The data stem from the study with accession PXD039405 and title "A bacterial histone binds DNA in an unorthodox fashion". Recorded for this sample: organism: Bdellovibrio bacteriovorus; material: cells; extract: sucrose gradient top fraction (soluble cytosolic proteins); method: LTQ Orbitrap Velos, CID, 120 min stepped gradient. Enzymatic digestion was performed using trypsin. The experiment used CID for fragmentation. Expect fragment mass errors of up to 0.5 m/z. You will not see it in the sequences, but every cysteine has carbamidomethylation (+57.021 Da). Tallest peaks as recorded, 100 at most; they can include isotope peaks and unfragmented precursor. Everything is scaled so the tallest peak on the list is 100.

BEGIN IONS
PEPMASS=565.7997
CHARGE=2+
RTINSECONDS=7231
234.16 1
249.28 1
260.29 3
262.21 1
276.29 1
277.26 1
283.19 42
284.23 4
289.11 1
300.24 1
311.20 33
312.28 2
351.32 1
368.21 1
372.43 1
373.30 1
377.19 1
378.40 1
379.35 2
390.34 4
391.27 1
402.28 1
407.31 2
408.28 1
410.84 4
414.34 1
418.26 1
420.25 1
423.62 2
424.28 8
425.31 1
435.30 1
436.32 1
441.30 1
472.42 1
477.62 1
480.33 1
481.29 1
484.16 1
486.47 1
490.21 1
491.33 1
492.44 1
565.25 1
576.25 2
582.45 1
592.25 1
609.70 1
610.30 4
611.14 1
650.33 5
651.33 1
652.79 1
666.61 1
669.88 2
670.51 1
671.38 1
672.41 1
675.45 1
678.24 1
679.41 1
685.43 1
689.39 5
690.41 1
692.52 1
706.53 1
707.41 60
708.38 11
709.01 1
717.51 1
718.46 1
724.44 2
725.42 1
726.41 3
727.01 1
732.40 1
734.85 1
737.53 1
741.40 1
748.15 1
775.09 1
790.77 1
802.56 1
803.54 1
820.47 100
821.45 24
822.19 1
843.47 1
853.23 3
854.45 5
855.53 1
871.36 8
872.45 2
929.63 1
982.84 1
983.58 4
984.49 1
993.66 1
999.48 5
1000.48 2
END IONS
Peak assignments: 820.47 -> y7 | 707.41 -> y6 | 283.19 -> a2 | 311.20 -> b2 | 821.45 -> y7 iso1 | 708.38 -> y6 iso1 | 871.36 -> b7 | 424.28 -> b3 | 650.33 -> y5 | 999.48 -> b8 | 854.45 -> b7-NH3 | 689.39 -> y6-H2O | 610.30 -> b5 | 410.84 -> y7(2+) | 983.58 -> y8 | 390.34 -> y3-NH3 | 260.29 -> y2 | 872.45 -> b7 iso1 | 1000.48 -> b8 iso1 | 690.41 -> y6-H2O iso1 | 425.31 -> b3 iso1 | 984.49 -> y8 iso1 | 855.53 -> b7-NH3 iso1 | 651.33 -> y5 iso1 | 611.14 -> b5 iso1 | 391.27 -> y3-NH3 iso1
Hits:
1) FYLGENFKL [confident, 99%]
Modified residues: none | Precursor mass error: +3.6 ppm | Bonds covered: 7 of 8 | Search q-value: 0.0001 | Precursor neutral mass: 1129.585 Da